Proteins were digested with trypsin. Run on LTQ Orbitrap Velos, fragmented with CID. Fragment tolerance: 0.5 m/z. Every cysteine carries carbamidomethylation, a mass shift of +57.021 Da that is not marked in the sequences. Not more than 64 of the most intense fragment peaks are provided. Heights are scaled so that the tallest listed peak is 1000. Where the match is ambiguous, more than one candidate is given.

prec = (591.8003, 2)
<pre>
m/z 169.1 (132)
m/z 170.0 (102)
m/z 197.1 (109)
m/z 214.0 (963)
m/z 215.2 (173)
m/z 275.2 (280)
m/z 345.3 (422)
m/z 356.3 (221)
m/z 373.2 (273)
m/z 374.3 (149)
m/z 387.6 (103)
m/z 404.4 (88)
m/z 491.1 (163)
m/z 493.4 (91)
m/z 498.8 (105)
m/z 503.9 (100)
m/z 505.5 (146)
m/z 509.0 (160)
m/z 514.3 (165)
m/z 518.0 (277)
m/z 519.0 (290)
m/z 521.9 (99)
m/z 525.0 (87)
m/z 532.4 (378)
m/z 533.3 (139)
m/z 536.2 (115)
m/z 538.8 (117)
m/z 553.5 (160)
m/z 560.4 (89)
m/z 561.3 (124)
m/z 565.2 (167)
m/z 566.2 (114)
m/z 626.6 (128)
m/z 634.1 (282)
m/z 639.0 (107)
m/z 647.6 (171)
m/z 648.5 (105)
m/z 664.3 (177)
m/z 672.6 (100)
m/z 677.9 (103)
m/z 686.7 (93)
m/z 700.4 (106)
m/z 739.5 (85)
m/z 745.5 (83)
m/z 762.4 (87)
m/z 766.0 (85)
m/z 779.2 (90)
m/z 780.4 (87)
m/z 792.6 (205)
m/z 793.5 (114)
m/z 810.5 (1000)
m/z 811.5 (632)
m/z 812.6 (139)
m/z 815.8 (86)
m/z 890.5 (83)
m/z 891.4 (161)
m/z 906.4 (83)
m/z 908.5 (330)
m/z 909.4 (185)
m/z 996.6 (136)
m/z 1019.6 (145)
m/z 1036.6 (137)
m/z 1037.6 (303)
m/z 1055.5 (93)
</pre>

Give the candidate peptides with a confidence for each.
WWYDKEKK
Est. probability: 0.99
Alternatives: none in contention

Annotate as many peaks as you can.
y2 +KK: 275.2
y3 +E: 404.4
y4 +K: 532.4
y6 +YD: 810.5
y7 +W: 996.6
y7^2: 498.8
b2 +WW: 373.2
b3 +Y: 536.2
b6 +DKE: 908.5
b7 +K: 1036.6
b5-NH3: 762.4
b6-NH3: 891.4
a2: 345.3
y4 M+1: 533.3
y6 M+1: 811.5
b6 M+1: 909.4